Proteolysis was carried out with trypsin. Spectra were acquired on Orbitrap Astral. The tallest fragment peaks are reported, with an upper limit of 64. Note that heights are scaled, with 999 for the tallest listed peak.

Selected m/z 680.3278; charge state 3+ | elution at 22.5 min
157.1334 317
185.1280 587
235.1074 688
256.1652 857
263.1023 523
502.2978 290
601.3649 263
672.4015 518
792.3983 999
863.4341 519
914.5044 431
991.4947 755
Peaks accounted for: int(AL-CO) at 157.1334, int(AL) at 185.1280, a2 at 235.1074, b2 at 263.1023, y4 at 502.2978, y5 at 601.3649, y6 at 672.4015, y9 at 914.5044
Ranked matches:
* DFVNC[Carbamidomethyl]M[Oxidation]GALTGGQAVQQVK (90%)
Modified residues: carbamidomethylation on C5 and oxidation on M6; Calculated monoisotopic mass: 2037.9612 Da; Precursor error: +0.2 ppm; Matched intensity: 54%; Bonds covered: 5 of 18